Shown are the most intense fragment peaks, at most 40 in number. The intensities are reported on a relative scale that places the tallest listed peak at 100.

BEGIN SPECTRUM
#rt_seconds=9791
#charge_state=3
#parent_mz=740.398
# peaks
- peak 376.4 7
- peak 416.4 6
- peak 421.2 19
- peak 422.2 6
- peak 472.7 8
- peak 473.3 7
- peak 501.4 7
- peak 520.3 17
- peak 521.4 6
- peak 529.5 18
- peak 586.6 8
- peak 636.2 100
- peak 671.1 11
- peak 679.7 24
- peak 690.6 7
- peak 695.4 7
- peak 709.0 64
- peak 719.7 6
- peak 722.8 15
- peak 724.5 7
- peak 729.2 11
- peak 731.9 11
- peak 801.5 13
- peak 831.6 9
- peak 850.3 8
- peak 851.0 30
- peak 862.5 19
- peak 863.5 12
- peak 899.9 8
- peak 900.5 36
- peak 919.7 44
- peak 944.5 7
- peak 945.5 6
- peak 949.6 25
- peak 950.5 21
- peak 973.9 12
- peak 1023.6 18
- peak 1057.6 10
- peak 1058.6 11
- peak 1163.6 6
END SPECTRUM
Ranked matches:
* [TMT6plex]-NQAQC[Carbamidomethyl]LINVSGDAVVFVR (0.90)
Modified residues: a TMT 6/10/11-plex tag on the N-terminus and carbamidomethylation on C5
Elemental formula: C93[13C]4H160N27[15N]O29S
Calculated mass: 2218.1731 Da
Protein: C2 domain-containing protein 5 (C2CD5, Q86YS7)
Protein positions: 956-973
Order not fixed by the main ion series: N1-C5, N8-V9, G11-D12, A13-V14, V17-R18
Peak assignments:
ion	m/z
b_9^2	636.2
y_9	949.6
b_10^2	679.7
y_3	421.2
y_8	862.5
b_7^2	529.5
y_4	520.3
y_8 13C	863.5
b_16^2	973.9
b_7	1057.6
b_14^2	850.3
b_15^2	899.9
y_6	690.6
b_6	944.5
y_4 13C	521.4
y_3 13C	422.2
b_5^2	416.4

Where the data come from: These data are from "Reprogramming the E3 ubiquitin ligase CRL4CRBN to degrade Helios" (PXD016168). The sample is from Homo sapiens. The sample: run type: fraction series; strain: Jurkat; material: cells; health: T-cell acute lymphoblastic leukemia cell line; time: 4 hours; tmt channels: vehicle (DMSO) x3, ALV1 1 µM, ALV2 1 µM; fraction: 9. Digestion was done with trypsin. Measured on Orbitrap Fusion Lumos (CID). Fragment m/z values are accurate only to about 0.5.